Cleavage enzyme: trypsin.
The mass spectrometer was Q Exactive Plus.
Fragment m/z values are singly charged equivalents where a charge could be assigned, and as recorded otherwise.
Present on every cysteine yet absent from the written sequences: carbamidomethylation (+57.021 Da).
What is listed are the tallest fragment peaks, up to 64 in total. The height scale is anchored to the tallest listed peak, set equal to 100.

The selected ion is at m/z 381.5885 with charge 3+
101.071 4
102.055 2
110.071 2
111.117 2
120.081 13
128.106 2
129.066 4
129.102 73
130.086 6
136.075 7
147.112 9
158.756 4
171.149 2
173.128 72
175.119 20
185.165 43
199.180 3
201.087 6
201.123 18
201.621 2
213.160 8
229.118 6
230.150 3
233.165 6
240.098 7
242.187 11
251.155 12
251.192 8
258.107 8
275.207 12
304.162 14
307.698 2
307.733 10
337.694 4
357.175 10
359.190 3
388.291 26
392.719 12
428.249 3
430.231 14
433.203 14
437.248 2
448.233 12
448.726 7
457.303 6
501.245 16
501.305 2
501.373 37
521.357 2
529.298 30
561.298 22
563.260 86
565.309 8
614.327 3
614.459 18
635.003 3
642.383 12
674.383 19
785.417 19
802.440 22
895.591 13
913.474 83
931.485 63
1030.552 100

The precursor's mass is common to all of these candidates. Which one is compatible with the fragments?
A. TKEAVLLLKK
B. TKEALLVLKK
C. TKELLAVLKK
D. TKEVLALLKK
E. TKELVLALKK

Option A, TKEAVLLLKK. Matched b and y ion counts: 14 for A, 8 for B, 7 for C, 10 for D and 7 for E.

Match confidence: firm, 99%
Peak assignments: 102.06 [imm E] | 129.10 [y1-H2O] | 130.09 [y1-NH3] | 147.11 [y1] | 230.15 [b2] | 251.19 [y4++] | 275.21 [y2] | 307.73 [y5++] | 359.19 [b3] | 388.29 [y3] | 430.23 [b4] | 457.30 [y8++] | 501.31 [a5] | 501.37 [y4] | 521.36 [y9++] | 529.30 [b5] | 614.46 [y5] | 642.38 [b6] | 895.59 [y8-H2O]